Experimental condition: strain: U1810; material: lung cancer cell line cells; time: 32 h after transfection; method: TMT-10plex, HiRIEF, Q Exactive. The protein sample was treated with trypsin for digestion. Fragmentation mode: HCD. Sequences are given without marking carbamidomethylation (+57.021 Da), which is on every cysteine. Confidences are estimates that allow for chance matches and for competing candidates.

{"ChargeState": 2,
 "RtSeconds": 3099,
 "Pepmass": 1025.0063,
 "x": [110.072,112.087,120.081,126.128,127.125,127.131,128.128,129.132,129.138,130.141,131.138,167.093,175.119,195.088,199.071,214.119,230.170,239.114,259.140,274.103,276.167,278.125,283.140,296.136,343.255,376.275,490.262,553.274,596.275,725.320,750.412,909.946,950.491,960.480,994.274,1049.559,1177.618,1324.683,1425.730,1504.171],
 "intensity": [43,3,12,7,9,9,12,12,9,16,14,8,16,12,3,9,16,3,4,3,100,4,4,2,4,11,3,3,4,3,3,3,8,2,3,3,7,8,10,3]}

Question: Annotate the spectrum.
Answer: 110.072 is immonium H | 112.087 is immonium R-NH3 | 120.081 is immonium F | 167.093 is internal-GH-CO | 175.119 is y1 | 195.088 is internal-GH | 214.119 is b2 | 239.114 is internal-HT | 259.140 is y2-NH3 | 274.103 is internal-SEG | 276.167 is y2 | 278.125 is internal-GHT-H2O | 283.140 is b3-H2O | 296.136 is internal-GHT | 490.262 is y4 | 725.320 is b7 | 750.412 is y6 | 950.491 is y8 | 1049.559 is y9 | 1177.618 is y10 | 1324.683 is y11 | 1425.730 is y12

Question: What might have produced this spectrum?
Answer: (+43.01)-GLSEGHTFQVAEFIVDTR (99%)